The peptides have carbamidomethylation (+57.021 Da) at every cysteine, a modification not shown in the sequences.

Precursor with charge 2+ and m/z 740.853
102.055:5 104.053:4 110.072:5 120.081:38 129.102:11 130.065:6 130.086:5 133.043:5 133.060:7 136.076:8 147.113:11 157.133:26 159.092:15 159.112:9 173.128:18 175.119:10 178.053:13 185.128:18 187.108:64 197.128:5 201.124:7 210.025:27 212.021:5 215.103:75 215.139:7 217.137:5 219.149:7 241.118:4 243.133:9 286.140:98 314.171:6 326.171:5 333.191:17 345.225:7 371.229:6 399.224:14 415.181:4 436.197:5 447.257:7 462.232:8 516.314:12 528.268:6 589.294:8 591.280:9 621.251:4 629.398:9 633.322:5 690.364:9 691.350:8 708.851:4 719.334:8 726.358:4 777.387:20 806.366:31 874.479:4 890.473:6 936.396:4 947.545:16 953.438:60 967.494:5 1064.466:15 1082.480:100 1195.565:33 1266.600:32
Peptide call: DVAIEFSQEEWK [very high]
PTMs: none
Elemental formula: C67H97N15O23
Calculated mass: 1479.6882 Da
Intensity explained: 71%
Bond coverage: 10 of 11
Measured neutral mass: 1479.691 Da
Fragment assignments: 102.055 is immonium E, 120.081 is immonium F, 129.102 is y1-H2O, 130.086 is y1-NH3, 147.113 is y1, 157.133 is internal AI-CO, 159.092 is immonium W, 185.128 is internal AI, 187.108 is a2, 215.103 is b2, 215.139 is internal IE-CO, 243.133 is internal IE, 286.140 is b3, 314.171 is internal AIE, 333.191 is y2, 371.229 is a4, 399.224 is b4, 462.232 is y3, 528.268 is b5, 591.280 is y4, 719.334 is y5, 806.366 is y6, 953.438 is y7, 1064.466 is y8-H2O, 1082.480 is y8, 1195.565 is y9, 1266.600 is y10

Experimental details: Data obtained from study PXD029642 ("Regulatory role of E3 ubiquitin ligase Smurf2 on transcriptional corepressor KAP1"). Material from Homo sapiens was analysed. Conditions of this sample: strain: HEK293T; material: cells; genotype: FLAG-KAP1 overexpression. Proteolysis was carried out with trypsin. Spectra were recorded on Q Exactive using HCD fragmentation.